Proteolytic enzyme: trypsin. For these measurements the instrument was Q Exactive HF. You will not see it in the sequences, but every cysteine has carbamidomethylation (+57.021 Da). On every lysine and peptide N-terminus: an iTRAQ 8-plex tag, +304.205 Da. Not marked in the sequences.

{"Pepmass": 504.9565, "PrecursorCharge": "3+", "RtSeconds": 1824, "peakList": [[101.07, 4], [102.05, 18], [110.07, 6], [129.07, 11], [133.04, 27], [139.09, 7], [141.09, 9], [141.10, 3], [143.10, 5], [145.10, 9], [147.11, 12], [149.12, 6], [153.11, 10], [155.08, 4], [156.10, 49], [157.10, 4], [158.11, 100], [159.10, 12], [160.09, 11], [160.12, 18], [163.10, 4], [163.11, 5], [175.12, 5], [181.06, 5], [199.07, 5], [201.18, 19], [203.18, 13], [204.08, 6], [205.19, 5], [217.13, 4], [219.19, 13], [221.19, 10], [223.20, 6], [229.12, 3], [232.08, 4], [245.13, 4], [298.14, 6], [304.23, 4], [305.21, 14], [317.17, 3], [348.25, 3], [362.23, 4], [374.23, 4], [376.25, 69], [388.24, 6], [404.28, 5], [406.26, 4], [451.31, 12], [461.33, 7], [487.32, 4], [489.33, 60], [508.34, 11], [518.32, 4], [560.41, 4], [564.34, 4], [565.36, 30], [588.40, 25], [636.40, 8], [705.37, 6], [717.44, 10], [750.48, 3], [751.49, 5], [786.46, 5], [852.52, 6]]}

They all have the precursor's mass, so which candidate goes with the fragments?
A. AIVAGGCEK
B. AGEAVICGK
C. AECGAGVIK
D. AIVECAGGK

Answer D: AIVECAGGK.

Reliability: 99%
Annotation: {"b1": 376.25, "b2": 489.33, "y3": 565.36, "imm. C(cam)": 133.04, "b3": 588.40, "imm. E": 102.05, "tag ion": 305.21, "y1": 451.31, "y2": 508.34, "b4": 717.44, "y4": 636.40, "a2": 461.33, "a3": 560.41, "a1": 348.25}